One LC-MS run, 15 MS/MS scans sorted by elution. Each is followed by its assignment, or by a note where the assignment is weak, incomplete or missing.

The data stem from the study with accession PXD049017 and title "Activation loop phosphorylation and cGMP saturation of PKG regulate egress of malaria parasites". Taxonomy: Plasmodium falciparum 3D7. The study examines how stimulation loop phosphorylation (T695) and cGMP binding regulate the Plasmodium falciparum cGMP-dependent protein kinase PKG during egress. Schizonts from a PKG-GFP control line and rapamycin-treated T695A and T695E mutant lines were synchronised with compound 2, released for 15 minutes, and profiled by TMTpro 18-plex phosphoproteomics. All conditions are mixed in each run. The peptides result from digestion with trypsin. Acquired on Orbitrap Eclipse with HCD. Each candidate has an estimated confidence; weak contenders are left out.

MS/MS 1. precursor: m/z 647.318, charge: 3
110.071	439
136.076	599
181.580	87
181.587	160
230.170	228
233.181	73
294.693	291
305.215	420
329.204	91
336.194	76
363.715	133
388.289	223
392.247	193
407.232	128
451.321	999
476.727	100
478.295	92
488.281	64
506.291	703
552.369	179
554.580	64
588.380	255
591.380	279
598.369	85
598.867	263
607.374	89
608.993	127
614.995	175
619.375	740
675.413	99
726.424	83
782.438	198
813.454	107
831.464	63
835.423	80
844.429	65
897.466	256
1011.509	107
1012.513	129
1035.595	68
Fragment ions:
| m/z | ion |
|---|---|
| 451.321 | y1 |
| 588.380 | y2 |
| 294.693 | y2^2 |
| 675.413 | y3 |
| 392.247 | b1 |
| 506.291 | b2 |
| 619.375 | b3 |
| 782.438 | b4 |
| 897.466 | b5 |
| 1011.509 | b6 |
| 329.204 | y3-H2O^2 |
| 831.464 | y5-H3PO4 |
| 488.281 | b2-H2O |
| 478.295 | a2 |
| 591.380 | a3 |
| 110.071 | imm. H |
| 136.076 | imm. Y |
| 305.215 | tag ion |
| 1012.513 | b6 M+1 |
Candidates:
1) [TMTpro]-SNIYN[Deamidated]NS[Phospho]SSHK[TMTpro] - 75%
2) [TMTpro]-SNIYNN[Deamidated]S[Phospho]SSHK[TMTpro] - 5%
3) something unlisted - 20%
Precursor neutral mass: 1938.932 Da

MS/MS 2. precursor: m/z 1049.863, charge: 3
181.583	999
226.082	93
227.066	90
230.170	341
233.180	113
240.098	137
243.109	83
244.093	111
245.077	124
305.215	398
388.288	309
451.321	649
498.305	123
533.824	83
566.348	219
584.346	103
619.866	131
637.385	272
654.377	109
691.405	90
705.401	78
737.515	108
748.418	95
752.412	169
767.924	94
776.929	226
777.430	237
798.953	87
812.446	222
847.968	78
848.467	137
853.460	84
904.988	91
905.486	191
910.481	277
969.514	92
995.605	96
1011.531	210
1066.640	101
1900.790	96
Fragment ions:
| m/z | ion |
|---|---|
| 451.321 | y1 |
| 566.348 | y2 |
| 637.385 | y3 |
| 752.412 | y4 |
| 853.460 | y5 |
| 910.481 | y6 |
| 1011.531 | y7 |
| 737.515 | b1 |
| 995.605 | b3 |
| 498.305 | b3^2 |
| 1066.640 | b4 |
| 533.824 | b4^2 |
| 584.346 | b5^2 |
| 619.866 | b6^2 |
| 654.377 | b7-H3PO4^2 |
| 748.418 | b9-H3PO4^2 |
| 776.929 | b10-H3PO4^2 |
| 812.446 | b11-H3PO4^2 |
| 847.968 | b12-H3PO4^2 |
| 904.988 | b13-H3PO4^2 |
| 243.109 | int(NQ) |
| 305.215 | tag ion |
| 777.430 | b10-H3PO4^2 M+1 |
| 848.467 | b12-H3PO4^2 M+1 |
| 905.486 | b13-H3PO4^2 M+1 |
Candidates:
1) [TMTpro]-K[TMTpro]EEATAS[Phospho]TSGAANQTTGTDADK[TMTpro] picked at isotope +1 - 90%
2) [TMTpro]-K[TMTpro]EEATASTS[Phospho]GAANQTTGTDADK[TMTpro] picked at isotope +1 - 5%
PTMs: a TMTpro tag on the N-terminus, a TMTpro tag on K1, phosphorylation on S7 and a TMTpro tag on K22
Matched intensity: 61%
Bonds covered: 12 of 21
Precursor neutral mass: 3146.567 Da (M+1 peak)

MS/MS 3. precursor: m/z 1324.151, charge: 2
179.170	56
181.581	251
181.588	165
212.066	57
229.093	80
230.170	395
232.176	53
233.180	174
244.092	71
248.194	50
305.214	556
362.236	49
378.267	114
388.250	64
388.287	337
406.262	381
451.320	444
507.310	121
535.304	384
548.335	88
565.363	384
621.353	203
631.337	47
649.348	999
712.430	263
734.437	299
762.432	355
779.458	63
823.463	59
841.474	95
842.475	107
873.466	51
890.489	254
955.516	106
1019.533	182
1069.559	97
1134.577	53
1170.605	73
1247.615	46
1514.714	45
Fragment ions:
| m/z | ion |
|---|---|
| 451.320 | y1 |
| 565.363 | y2 |
| 712.430 | y3 |
| 841.474 | y4 |
| 955.516 | y5 |
| 1069.559 | y6 |
| 1170.605 | y7 |
| 406.262 | b1 |
| 535.304 | b2 |
| 649.348 | b3 |
| 762.432 | b4 |
| 890.489 | b5 |
| 1019.533 | b6 |
| 1247.615 | b8 |
| 548.335 | y2-NH3 |
| 823.463 | y4-H2O |
| 631.337 | b3-H2O |
| 873.466 | b5-NH3 |
| 378.267 | a1 |
| 507.310 | a2 |
| 621.353 | a3 |
| 734.437 | a4 |
| 229.093 | int(NN) |
| 244.092 | int(EN) |
| 305.214 | tag ion |
| 842.475 | y4 M+1 |
Candidates:
1) [TMTpro]-TENIQENNNDTNNEFNK[TMTpro] picked at isotope +1 - 95%
PTMs: a TMTpro tag on the N-terminus and a TMTpro tag on K17
Matched intensity: 76%
Bonds covered: 14 of 16
Precursor neutral mass: 2646.287 Da (M+1 peak)

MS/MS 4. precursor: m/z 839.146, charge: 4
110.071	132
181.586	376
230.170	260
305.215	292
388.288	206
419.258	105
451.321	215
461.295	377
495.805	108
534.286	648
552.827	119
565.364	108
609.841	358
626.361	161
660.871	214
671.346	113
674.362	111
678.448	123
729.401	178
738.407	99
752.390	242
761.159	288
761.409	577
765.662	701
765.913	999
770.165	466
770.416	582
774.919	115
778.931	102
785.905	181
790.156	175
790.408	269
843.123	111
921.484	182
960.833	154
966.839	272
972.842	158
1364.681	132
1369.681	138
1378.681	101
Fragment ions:
| m/z | ion |
|---|---|
| 451.321 | y1 |
| 565.364 | y2 |
| 678.448 | y3 |
| 461.295 | y5^2 |
| 419.258 | b1 |
| 534.286 | b2 |
| 671.346 | b3 |
| 609.841 | b5^2 |
| 674.362 | b6^2 |
| 495.805 | y6-H3PO4^2 |
| 552.827 | y7-H3PO4^2 |
| 626.361 | y8-H3PO4^2 |
| 752.390 | b8-H3PO4^2 |
| 110.071 | imm. H |
| 305.215 | tag ion |
Candidates:
1) [TMTpro]-NDHK[TMTpro]DESS[Phospho]VHS[Phospho]FNS[Phospho]SRLNK[TMTpro] - 30%
2) [TMTpro]-NDHK[TMTpro]DESS[Phospho]VHS[Phospho]FNSS[Phospho]RLNK[TMTpro] - 20%
3) [TMTpro]-NDHK[TMTpro]DES[Phospho]SVHS[Phospho]FNS[Phospho]SRLNK[TMTpro] - 15%
4) [TMTpro]-NDHK[TMTpro]DES[Phospho]SVHS[Phospho]FNSS[Phospho]RLNK[TMTpro] - 10%
5) something unlisted - 25%
Precursor neutral mass: 3352.555 Da

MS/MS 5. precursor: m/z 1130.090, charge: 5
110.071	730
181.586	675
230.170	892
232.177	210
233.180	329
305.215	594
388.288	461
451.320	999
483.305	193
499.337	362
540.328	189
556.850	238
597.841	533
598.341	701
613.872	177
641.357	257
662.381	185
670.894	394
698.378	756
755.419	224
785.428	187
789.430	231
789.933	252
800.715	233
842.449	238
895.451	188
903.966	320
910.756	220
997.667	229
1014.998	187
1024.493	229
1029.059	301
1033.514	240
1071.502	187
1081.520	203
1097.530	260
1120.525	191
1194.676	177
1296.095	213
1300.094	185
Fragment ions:
| m/z | ion |
|---|---|
| 451.320 | y1 |
| 997.667 | y3 |
| 499.337 | y3^2 |
| 556.850 | y4^2 |
| 613.872 | y5^2 |
| 670.894 | y6^2 |
| 785.428 | y8^2 |
| 842.449 | y9^2 |
| 483.305 | b3^2 |
| 540.328 | b4^2 |
| 1194.676 | b5 |
| 597.841 | b5^2 |
| 641.357 | b6^2 |
| 698.378 | b7^2 |
| 662.381 | y6-NH3^2 |
| 789.430 | b9-H3PO4^2 |
| 903.966 | b11-H3PO4^2 |
| 1097.530 | b14-H3PO4^2 |
| 110.071 | imm. H |
| 305.215 | tag ion |
| 598.341 | b5^2 M+1 |
| 789.933 | b9-H3PO4^2 M+1 |
Candidates:
1) [TMTpro]-K[TMTpro]NNNDSNLS[Phospho]NDEEEHS[Phospho]VDDEGS[Phospho]INNDNDNNDNNDNK[TMTpro]K[TMTpro] - 85%
2) something unlisted - 15%
PTMs: a TMTpro tag on the N-terminus, a TMTpro tag on K1, phosphorylation on S9, phosphorylation on S16, phosphorylation on S22, a TMTpro tag on K36 and a TMTpro tag on K37
Matched intensity: 60%
Bonds covered: 12 of 36
Precursor neutral mass: 5645.414 Da

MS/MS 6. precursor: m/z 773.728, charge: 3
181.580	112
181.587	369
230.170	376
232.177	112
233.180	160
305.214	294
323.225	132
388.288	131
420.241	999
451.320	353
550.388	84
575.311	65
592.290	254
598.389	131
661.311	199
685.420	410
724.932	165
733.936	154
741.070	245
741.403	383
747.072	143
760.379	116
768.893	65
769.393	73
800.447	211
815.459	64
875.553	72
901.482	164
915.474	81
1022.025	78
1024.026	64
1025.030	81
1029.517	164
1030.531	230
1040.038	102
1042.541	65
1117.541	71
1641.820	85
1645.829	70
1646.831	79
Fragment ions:
| m/z | ion |
|---|---|
| 451.320 | y1 |
| 598.389 | y2 |
| 685.420 | y3 |
| 800.447 | y4 |
| 915.474 | y5 |
| 1029.517 | y6 |
| 420.241 | b1 |
| 592.290 | b3 |
| 815.459 | y9-H3PO4^2 |
| 901.482 | y11-H3PO4^2 |
| 661.311 | b4-H3PO4 |
| 768.893 | b9-H3PO4^2 |
| 741.070 | prec-H3PO4^3 |
| 305.214 | tag ion |
| 741.403 | prec-H3PO4^3 M+1 |
| 769.393 | b9-H3PO4^2 M+1 |
Candidates:
1) [TMTpro]-N[Deamidated]GDS[Phospho]VK[TMTpro]NDDSFK[TMTpro] - 90%
PTMs: a TMTpro tag on the N-terminus, deamidation on N1, phosphorylation on S4, a TMTpro tag on K6 and a TMTpro tag on K12
Matched intensity: 57%
Bonds covered: 8 of 11
Precursor neutral mass: 2318.162 Da

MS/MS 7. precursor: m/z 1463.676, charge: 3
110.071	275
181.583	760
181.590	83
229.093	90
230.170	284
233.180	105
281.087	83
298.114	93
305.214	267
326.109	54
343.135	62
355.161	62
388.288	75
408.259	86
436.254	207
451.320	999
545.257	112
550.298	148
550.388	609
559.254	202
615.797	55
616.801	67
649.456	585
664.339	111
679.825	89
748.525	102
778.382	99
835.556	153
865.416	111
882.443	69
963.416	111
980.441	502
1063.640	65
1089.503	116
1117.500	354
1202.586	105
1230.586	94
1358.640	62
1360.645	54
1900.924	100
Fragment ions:
| m/z | ion |
|---|---|
| 451.320 | y1 |
| 550.388 | y2 |
| 649.456 | y3 |
| 748.525 | y4 |
| 835.556 | y5 |
| 1063.640 | y7 |
| 436.254 | b1 |
| 550.298 | b2 |
| 664.339 | b3 |
| 778.382 | b4 |
| 865.416 | b5 |
| 980.441 | b6 |
| 1117.500 | b7 |
| 559.254 | b7^2 |
| 1230.586 | b8 |
| 615.797 | b8^2 |
| 1358.640 | b9 |
| 679.825 | b9^2 |
| 963.416 | b6-NH3 |
| 408.259 | a1 |
| 1089.503 | a7 |
| 1202.586 | a8 |
| 229.093 | int(NN) |
| 343.135 | int(NNN) |
| 110.071 | imm. H |
| 305.214 | tag ion |
Candidates:
1) [TMTpro]-MNNNSDHLQQN[Deamidated]GVM[Oxidation]NLNS[Phospho]NNVENNNNNNSVVVK[TMTpro] picked at isotope +1 - 30%
2) [TMTpro]-MNNNSDHLQQNGVM[Oxidation]NLNS[Phospho]NNVENNNN[Deamidated]NNSVVVK[TMTpro] picked at isotope +1 - 10%
3) [TMTpro]-MNNNSDHLQQNGVM[Oxidation]NLNS[Phospho]N[Deamidated]NVENNNNNNSVVVK[TMTpro] picked at isotope +1 - 5%
4) [TMTpro]-MNNNSDHLQQNGVM[Oxidation]NLN[Deamidated]S[Phospho]NNVENNNNNNSVVVK[TMTpro] picked at isotope +1 - 5%
5) something unlisted - 50%
Precursor neutral mass: 4388.006 Da (M+1 peak)

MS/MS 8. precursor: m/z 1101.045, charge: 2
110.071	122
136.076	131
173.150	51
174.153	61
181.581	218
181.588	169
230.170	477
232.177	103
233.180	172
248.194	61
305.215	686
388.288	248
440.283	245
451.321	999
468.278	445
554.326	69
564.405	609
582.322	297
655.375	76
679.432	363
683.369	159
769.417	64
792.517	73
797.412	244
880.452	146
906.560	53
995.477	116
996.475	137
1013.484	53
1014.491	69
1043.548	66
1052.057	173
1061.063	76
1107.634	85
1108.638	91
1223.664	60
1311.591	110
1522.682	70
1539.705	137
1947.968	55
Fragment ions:
| m/z | ion |
|---|---|
| 451.321 | y1 |
| 564.405 | y2 |
| 679.432 | y3 |
| 792.517 | y4 |
| 906.560 | y5 |
| 1107.634 | y7 |
| 554.326 | y7^2 |
| 468.278 | b1 |
| 582.322 | b2 |
| 683.369 | b3 |
| 797.412 | b4 |
| 880.452 | b5-H3PO4 |
| 995.477 | b6-H3PO4 |
| 440.283 | a1 |
| 655.375 | a3 |
| 769.417 | a4 |
| 136.076 | imm. Y |
| 305.215 | tag ion |
| 996.475 | b6-H3PO4 M+1 |
| 1108.638 | y7 M+1 |
Candidates:
1) [TMTpro]-YNTNT[Phospho]DSNNIDIK[TMTpro] picked at isotope +1 - 65%
2) [TMTpro]-YNTNTDS[Phospho]NNIDIK[TMTpro] picked at isotope +1 - 30%
Precursor neutral mass: 2200.075 Da (M+1 peak)

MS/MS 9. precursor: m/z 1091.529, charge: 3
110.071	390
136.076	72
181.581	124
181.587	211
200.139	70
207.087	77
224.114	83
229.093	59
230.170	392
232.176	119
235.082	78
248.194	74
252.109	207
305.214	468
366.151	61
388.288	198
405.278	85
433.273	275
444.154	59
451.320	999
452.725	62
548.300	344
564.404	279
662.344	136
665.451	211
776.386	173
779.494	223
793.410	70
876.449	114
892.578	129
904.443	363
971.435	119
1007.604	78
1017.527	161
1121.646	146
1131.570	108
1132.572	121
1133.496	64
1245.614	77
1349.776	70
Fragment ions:
| m/z | ion |
|---|---|
| 451.320 | y1 |
| 564.404 | y2 |
| 665.451 | y3 |
| 779.494 | y4 |
| 892.578 | y5 |
| 1007.604 | y6 |
| 1121.646 | y7 |
| 433.273 | b1 |
| 548.300 | b2 |
| 662.344 | b3 |
| 776.386 | b4 |
| 904.443 | b5 |
| 1017.527 | b6 |
| 1131.570 | b7 |
| 1245.614 | b8 |
| 405.278 | a1 |
| 876.449 | a5 |
| 224.114 | int(NH-CO) |
| 229.093 | int(NN) |
| 252.109 | int(NH) |
| 366.151 | int(NHN) |
| 110.071 | imm. H |
| 305.214 | tag ion |
| 1132.572 | b7 M+1 |
Candidates:
1) [TMTpro]-QDNNQLNNS[Phospho]MENHNINDLNTLK[TMTpro] picked at isotope +1 - 90%
2) [TMTpro]-QDNNQLNNS[Phospho]MENHN[Deamidated]INDLNTLK[TMTpro] - 5%
PTMs: a TMTpro tag on the N-terminus, phosphorylation on S9 and a TMTpro tag on K22
Matched intensity: 74%
Bonds covered: 15 of 21
Precursor neutral mass: 3271.565 Da (M+1 peak)

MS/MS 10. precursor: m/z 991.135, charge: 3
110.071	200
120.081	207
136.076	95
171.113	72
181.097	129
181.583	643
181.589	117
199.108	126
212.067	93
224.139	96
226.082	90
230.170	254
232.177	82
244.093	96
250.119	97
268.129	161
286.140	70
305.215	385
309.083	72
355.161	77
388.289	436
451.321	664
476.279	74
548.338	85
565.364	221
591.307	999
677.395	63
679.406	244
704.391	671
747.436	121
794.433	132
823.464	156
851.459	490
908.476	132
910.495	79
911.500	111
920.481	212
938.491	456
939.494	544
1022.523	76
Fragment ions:
| m/z | ion |
|---|---|
| 451.321 | y1 |
| 565.364 | y2 |
| 679.406 | y3 |
| 794.433 | y4 |
| 908.476 | y5 |
| 1022.523 | y6 |
| 476.279 | b2 |
| 591.307 | b3 |
| 704.391 | b4 |
| 851.459 | b5 |
| 938.491 | b6 |
| 548.338 | y2-NH3 |
| 920.481 | b6-H2O |
| 823.464 | a5 |
| 910.495 | a6 |
| 171.113 | int(PT-CO) |
| 181.097 | int(PT-H2O) |
| 199.108 | int(PT) |
| 226.082 | int(EN-H2O) |
| 244.093 | int(EN) |
| 268.129 | int(SPT-H2O) |
| 286.140 | int(SPT) |
| 120.081 | imm. F |
| 305.215 | tag ion |
| 911.500 | a6 M+1 |
| 939.494 | b6 M+1 |
Candidates:
1) [TMTpro]-GNDLFSPTS[Phospho]SSIENNNNDNNK[TMTpro] picked at isotope +2 - 30%
2) [TMTpro]-GNDLFSPTSS[Phospho]SIENNNNDNNK[TMTpro] picked at isotope +2 - 25%
3) [TMTpro]-GNDLFSPTSSS[Phospho]IENNNNDNNK[TMTpro] picked at isotope +2 - 25%
4) [TMTpro]-GNDLFSPT[Phospho]SSSIENNNNDNNK[TMTpro] picked at isotope +2 - 15%
Precursor neutral mass: 2970.383 Da (M+2 peak)

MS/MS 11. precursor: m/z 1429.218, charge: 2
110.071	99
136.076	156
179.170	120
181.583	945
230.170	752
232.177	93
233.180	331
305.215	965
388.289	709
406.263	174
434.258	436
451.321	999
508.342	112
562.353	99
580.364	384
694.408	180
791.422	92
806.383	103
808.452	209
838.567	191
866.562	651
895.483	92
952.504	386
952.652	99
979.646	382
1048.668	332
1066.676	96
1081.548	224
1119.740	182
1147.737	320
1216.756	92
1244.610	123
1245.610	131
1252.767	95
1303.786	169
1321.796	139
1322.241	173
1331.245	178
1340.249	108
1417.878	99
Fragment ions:
| m/z | ion |
|---|---|
| 451.321 | y1 |
| 580.364 | y2 |
| 694.408 | y3 |
| 808.452 | y4 |
| 895.483 | y5 |
| 952.504 | y6 |
| 1081.548 | y7 |
| 1244.610 | y8 |
| 434.258 | b1 |
| 866.562 | b2 |
| 979.646 | b3 |
| 1066.676 | b4 |
| 562.353 | y2-H2O |
| 791.422 | y4-NH3 |
| 1048.668 | b4-H2O |
| 1147.737 | b5-H2O |
| 406.263 | a1 |
| 838.567 | a2 |
| 136.076 | imm. Y |
| 305.215 | tag ion |
| 1245.610 | y8 M+1 |
Candidates:
1) [TMTpro]-EK[TMTpro]LSVS[Phospho]S[Phospho]IYEGSNNEK[TMTpro] picked at isotope +1 - 75%
2) [TMTpro]-EK[TMTpro]LSVSS[Phospho]IY[Phospho]EGSNNEK[TMTpro] picked at isotope +1 - 15%
Precursor neutral mass: 2856.421 Da (M+1 peak)

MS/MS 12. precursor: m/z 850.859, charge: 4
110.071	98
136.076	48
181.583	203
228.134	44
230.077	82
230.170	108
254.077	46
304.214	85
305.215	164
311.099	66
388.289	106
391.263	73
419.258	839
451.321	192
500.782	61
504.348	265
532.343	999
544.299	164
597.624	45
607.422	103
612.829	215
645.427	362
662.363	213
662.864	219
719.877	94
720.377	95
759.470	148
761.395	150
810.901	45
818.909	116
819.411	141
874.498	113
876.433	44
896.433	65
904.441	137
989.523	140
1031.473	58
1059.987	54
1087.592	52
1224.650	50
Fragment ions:
| m/z | ion |
|---|---|
| 451.321 | y1 |
| 607.422 | y2 |
| 304.214 | y2^2 |
| 500.782 | y5^2 |
| 1087.592 | y6 |
| 544.299 | y6^2 |
| 1224.650 | y7 |
| 612.829 | y7^2 |
| 662.363 | y8^2 |
| 719.877 | y9^2 |
| 419.258 | b1 |
| 532.343 | b2 |
| 645.427 | b3 |
| 759.470 | b4 |
| 874.498 | b5 |
| 989.523 | b6 |
| 761.395 | y10-H3PO4^2 |
| 818.909 | y11-H3PO4^2 |
| 904.441 | y13-H3PO4^2 |
| 391.263 | a1 |
| 504.348 | a2 |
| 228.134 | int(LN) |
| 230.077 | int(ND) |
| 110.071 | imm. H |
| 305.215 | tag ion |
| 662.864 | y8^2 M+1 |
| 720.377 | y9^2 M+1 |
| 819.411 | y11-H3PO4^2 M+1 |
Candidates:
1) [TMTpro]-NILNDDGS[Phospho]S[Phospho]DGNDT[Phospho]DVHSMFDRK[TMTpro] - 95%
PTMs: a TMTpro tag on the N-terminus, phosphorylation on S8, phosphorylation on S9, phosphorylation on T14 and a TMTpro tag on K23
Matched intensity: 86%
Bonds covered: 13 of 22
Precursor neutral mass: 3399.407 Da

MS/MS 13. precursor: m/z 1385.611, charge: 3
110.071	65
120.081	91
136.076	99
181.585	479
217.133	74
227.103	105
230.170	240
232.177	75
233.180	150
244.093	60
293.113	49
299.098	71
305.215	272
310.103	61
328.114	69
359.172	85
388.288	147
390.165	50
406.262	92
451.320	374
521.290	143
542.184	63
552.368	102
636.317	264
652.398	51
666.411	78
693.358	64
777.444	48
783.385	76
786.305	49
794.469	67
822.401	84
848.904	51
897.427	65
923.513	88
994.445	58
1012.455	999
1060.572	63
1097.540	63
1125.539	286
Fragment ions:
| m/z | ion |
|---|---|
| 451.320 | y1 |
| 552.368 | y2 |
| 666.411 | y3 |
| 794.469 | y4 |
| 923.513 | y5 |
| 1060.572 | y6 |
| 406.262 | b1 |
| 521.290 | b2 |
| 636.317 | b3 |
| 783.385 | b4 |
| 897.427 | b5 |
| 1012.455 | b6 |
| 1125.539 | b7 |
| 777.444 | y4-NH3 |
| 994.445 | b6-H2O |
| 1097.540 | a7 |
| 227.103 | int(PE) |
| 244.093 | int(NE) |
| 293.113 | int(EY) |
| 359.172 | int(PFN) |
| 390.165 | int(PEY) |
| 110.071 | imm. H |
| 120.081 | imm. F |
| 136.076 | imm. Y |
| 305.215 | tag ion |
Candidates:
1) [TMTpro]-TDDFNDIPFNSDNEYISS[Phospho]PEYMDHEQNTK[TMTpro] picked at isotope +1 - 35%
2) [TMTpro]-TDDFNDIPFNS[Phospho]DNEYISSPEYMDHEQNTK[TMTpro] picked at isotope +1 - 20%
3) [TMTpro]-TDDFNDIPFNSDNEYIS[Phospho]SPEYMDHEQNTK[TMTpro] picked at isotope +1 - 20%
4) [TMTpro]-TDDFNDIPFNSDNEYISSPEY[Phospho]MDHEQNTK[TMTpro] picked at isotope +1 - 5%
5) something unlisted - 20%
Precursor neutral mass: 4153.811 Da (M+1 peak)

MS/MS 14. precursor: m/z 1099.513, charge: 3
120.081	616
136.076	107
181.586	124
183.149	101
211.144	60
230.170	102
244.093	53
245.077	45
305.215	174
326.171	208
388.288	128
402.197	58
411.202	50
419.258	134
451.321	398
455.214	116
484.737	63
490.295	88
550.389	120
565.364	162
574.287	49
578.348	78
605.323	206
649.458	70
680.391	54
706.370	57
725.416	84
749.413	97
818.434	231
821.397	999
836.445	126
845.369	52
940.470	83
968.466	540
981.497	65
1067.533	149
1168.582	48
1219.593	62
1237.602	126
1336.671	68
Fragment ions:
| m/z | ion |
|---|---|
| 451.321 | y1 |
| 565.364 | y2 |
| 680.391 | y3 |
| 419.258 | b1 |
| 490.295 | b2 |
| 605.323 | b3 |
| 706.370 | b4 |
| 821.397 | b5 |
| 968.466 | b6 |
| 1067.533 | b7 |
| 1168.582 | b8 |
| 749.413 | y4-H3PO4 |
| 836.445 | y5-H3PO4 |
| 1237.602 | b9-H2O |
| 1336.671 | b10-H2O |
| 940.470 | a6 |
| 183.149 | int(PL-CO) |
| 211.144 | int(PL) |
| 244.093 | int(NE) |
| 245.077 | int(DE) |
| 326.171 | int(PLD) |
| 455.214 | int(PLDE) |
| 120.081 | imm. F |
| 136.076 | imm. Y |
| 305.215 | tag ion |
Candidates:
1) [TMTpro]-NADTDFVTSVPLDEFNEYSS[Phospho]DNK[TMTpro] picked at isotope +1 - 85%
2) [TMTpro]-NADTDFVTSVPLDEFNEYS[Phospho]SDNK[TMTpro] picked at isotope +1 - 10%
PTMs: a TMTpro tag on the N-terminus, phosphorylation on S20 and a TMTpro tag on K23
Matched intensity: 78%
Bonds covered: 11 of 22
Precursor neutral mass: 3295.517 Da (M+1 peak)

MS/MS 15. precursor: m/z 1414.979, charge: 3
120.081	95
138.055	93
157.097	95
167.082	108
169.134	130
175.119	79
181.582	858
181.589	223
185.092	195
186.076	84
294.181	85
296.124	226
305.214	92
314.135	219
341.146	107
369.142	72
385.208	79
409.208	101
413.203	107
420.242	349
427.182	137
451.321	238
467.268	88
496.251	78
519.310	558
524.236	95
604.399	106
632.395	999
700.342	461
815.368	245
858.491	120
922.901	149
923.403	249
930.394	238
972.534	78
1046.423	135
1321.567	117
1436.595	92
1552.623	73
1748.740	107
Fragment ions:
| m/z | ion |
|---|---|
| 175.119 | y1 |
| 496.251 | y4 |
| 700.342 | y6 |
| 815.368 | y7 |
| 930.394 | y8 |
| 1321.567 | y11 |
| 1436.595 | y12 |
| 922.901 | y16^2 |
| 420.242 | b1 |
| 519.310 | b2 |
| 632.395 | b3 |
| 858.491 | b5 |
| 972.534 | b6 |
| 1748.740 | y31-NH3^2 |
| 604.399 | a3 |
| 157.097 | int(PS-CO) |
| 167.082 | int(PS-H2O) |
| 185.092 | int(PS) |
| 294.181 | int(PPV) |
| 296.124 | int(PSE-H2O) |
| 314.135 | int(PSE) |
| 341.146 | int(PEN) |
| 409.208 | int(PPVD) |
| 413.203 | int(VPSE) |
| 427.182 | int(PVDD) |
| 524.236 | int(PPVDD) |
| 120.081 | imm. F |
| 305.214 | tag ion |
| 923.403 | y16^2 M+1 |
Candidates:
1) [TMTpro]-DVIPENTESTTDLVPSEVS[Phospho]PPVDDYLDDDGFSSFR picked at isotope +1 - 35%
2) [TMTpro]-DVIPENTES[Phospho]TTDLVPSEVSPPVDDYLDDDGFSSFR picked at isotope +1 - 15%
3) [TMTpro]-DVIPENT[Phospho]ESTTDLVPSEVSPPVDDYLDDDGFSSFR picked at isotope +1 - 15%
4) [TMTpro]-DVIPENTESTTDLVPS[Phospho]EVSPPVDDYLDDDGFSSFR picked at isotope +1 - 10%
5) something unlisted - 25%
Precursor neutral mass: 4241.915 Da (M+1 peak)